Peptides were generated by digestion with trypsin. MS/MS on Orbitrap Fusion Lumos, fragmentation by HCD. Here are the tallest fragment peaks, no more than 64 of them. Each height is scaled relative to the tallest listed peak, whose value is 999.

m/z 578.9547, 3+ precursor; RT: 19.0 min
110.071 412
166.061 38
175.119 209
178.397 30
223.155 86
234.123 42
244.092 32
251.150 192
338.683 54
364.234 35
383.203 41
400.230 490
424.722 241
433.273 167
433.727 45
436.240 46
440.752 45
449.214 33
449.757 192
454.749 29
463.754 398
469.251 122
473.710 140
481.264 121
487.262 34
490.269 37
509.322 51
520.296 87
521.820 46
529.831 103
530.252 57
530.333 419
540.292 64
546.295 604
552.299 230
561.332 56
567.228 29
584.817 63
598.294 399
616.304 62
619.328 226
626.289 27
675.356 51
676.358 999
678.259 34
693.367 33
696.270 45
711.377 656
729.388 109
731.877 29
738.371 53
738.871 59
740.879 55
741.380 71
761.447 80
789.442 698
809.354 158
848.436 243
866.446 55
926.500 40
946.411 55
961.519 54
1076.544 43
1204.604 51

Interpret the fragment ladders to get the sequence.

Precursor m/z 578.9547 at 3+ works out to 1733.842 Da neutral mass.

y series, C-terminal end first, starting from the mass of water plus a proton (19.018):
y1 175.119: +156.101 = R
y3 400.230: +225.111 = a gap, perhaps P + Q
y4 567.228: +166.998 = S(+79.97)
y5 696.270: +129.042 = E
y6 809.354: +113.084 = L/I
y7 946.411: +137.057 = H
From the final y ion to the whole peptide (MH+): 788.44 = a gap, left open

From the N-terminus, the b series, with one proton (1.007) as its origin:
b1 433.273: +432.266 = Q with the terminal +304.21
b2 561.332: +128.059 = Q
b3 676.358: +115.026 = D
b4 789.442: +113.084 = L/I
b5 926.500: +137.058 = H

From these steps alone: (+304.21)-QQDLHLES(+79.97){225.111}R. I and L are not distinguished.

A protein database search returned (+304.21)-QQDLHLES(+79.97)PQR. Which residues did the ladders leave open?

225.111: PQ, 225.111 by calculation
Total: 1733.842 Da calculated, 1733.842 Da from the precursor.

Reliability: very high, 99%
Labelled peaks:
110.071 imm(H)
175.119 y1
223.155 int LH-CO
244.092 int QD
251.150 int LH
364.234 int LHL
383.203 y3-NH3
400.230 y3
424.722 y7-H3PO4 2+
433.273 b1
454.749 b5-H2O 2+
463.754 b5 2+
469.251 y4-H3PO4
473.710 y7 2+
481.264 y8-H3PO4 2+
520.296 b6 2+
530.252 y8 2+
546.295 prec-H3PO4 3+
561.332 b2
567.228 y4
584.817 b7 2+
598.294 y5-H3PO4
619.328 b8-H3PO4 2+
676.358 b3
678.259 y5-H2O
696.270 y5
711.377 y6-H3PO4
731.877 b10-H3PO4 2+
761.447 a4
789.442 b4
809.354 y6
848.436 y7-H3PO4
926.500 b5
946.411 y7
961.519 y8-H3PO4
1076.544 y9-H3PO4
1204.604 y10-H3PO4